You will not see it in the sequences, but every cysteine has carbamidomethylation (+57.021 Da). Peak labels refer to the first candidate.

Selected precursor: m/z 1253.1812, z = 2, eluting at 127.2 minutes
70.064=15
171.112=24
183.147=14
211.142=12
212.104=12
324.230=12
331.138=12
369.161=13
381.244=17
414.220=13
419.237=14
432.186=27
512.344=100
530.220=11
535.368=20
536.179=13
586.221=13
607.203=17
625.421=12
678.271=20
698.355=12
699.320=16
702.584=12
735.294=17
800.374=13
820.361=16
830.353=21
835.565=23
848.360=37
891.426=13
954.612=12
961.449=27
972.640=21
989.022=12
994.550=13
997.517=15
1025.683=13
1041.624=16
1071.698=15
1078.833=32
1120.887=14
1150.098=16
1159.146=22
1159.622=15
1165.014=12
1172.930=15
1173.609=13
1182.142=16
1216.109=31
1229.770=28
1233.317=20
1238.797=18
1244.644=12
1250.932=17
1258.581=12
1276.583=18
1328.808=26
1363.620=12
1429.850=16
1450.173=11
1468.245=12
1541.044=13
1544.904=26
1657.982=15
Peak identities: 70.064 [imm. P], 171.112 [y2-H2O], 211.142 [internal-PL], 324.230 [internal-PLL], 331.138 [b4], 432.186 [b5], 512.344 [y5], 625.421 [y6], 678.271 [b7], 735.294 [b8], 830.353 [b9-H2O], 835.565 [y8], 848.360 [b9], 961.449 [b10], 972.640 [y9], 997.517 [b20^2], 1071.698 [y10], 1150.098 [b23-H2O^2], 1182.142 [y23^2], 1229.770 [y12], 1244.644 [precursor-NH3^2], 1258.581 [b13-H2O], 1276.583 [b13], 1328.808 [y13], 1363.620 [b14], 1429.850 [y14], 1544.904 [y15], 1657.982 [y16]
Peptide matches:
  AAMGTMDGIIDTVSAVHPLLPLIGL, probability 99%
Modifications: none
Molecular formula: C112H189N27O33S2
Theoretical neutral mass: 2504.3383 Da
Bond coverage: 16 of 24
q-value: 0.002
From protein: mannitol dehydrogenase (L484_002334, W9R066)
Neutral mass: 2504.348 Da

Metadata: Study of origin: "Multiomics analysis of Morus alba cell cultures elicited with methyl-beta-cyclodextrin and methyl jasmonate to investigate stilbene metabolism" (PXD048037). Sample species: Morus alba. Sample conditions: material: suspension culture cells; extract: total protein, phenol extraction, tryptic digest; time: 72 h. Enzymatic digestion was performed using trypsin. For these measurements the instrument was 6550 iFunnel Q-TOF LC/MS and fragmentation was done by CID.